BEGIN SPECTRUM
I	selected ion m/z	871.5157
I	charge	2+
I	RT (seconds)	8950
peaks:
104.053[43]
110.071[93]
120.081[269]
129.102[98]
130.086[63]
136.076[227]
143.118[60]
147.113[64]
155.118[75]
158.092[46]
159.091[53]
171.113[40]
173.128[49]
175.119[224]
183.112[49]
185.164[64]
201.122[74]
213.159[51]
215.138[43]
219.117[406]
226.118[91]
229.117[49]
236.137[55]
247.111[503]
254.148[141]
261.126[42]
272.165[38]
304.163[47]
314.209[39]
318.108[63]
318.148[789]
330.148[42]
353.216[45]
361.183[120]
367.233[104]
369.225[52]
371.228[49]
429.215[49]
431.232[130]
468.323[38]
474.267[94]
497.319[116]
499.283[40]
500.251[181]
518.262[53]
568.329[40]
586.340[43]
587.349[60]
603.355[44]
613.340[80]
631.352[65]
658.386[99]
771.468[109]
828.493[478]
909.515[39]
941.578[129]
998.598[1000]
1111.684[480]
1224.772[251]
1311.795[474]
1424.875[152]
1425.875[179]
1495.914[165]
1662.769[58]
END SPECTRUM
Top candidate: M(ox)VALSLLGIGLALLGER (99%)
Mods: oxidation on M1
Formula: C78H140N20O22S
Error: -0.2 ppm
Matched intensity: 78%
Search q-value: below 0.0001
Protein: Serum paraoxonase/arylesterase 2 (Pon2, Q62086)
Protein positions: 4-20
Neutral mass: 1741.017 Da
Order not shown by the fragments: M1-V2
Fragment annotation: {"104.05": "Imm-M", "143.12": "int VA-CO", "158.09": "y(1)-NH3", "171.11": "int VA", "173.13": "int LS-CO", "175.12": "y(1)", "183.11": "b(2)-CH4SO", "201.12": "int LS", "219.12": "a(2)", "247.11": "b(2)", "254.15": "b(3)-CH4SO", "304.16": "y(2)", "314.21": "int LSL", "318.15": "b(3)", "361.18": "y(3)", "367.23": "b(4)-CH4SO", "371.23": "int VALS", "431.23": "b(4)", "474.27": "y(4)", "500.25": "b(5)-H2O", "518.26": "b(5)", "587.35": "y(5)", "603.36": "a(6)", "613.34": "b(6)-H2O", "631.35": "b(6)", "658.39": "y(6)", "771.47": "y(7)", "828.49": "y(8)", "941.58": "y(9)", "998.60": "y(10)", "1111.68": "y(11)", "1224.77": "y(12)", "1311.80": "y(13)", "1424.88": "y(14)", "1425.88": "y(14) M+1", "1495.91": "y(15)"}

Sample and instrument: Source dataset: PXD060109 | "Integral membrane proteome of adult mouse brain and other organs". In terms of species, the sample is from Mus musculus. Sample details: genotype: wild type; material: skeletal muscle; extract: integral membrane fraction (carbonate-extracted); time: adult. The digestion used trypsin.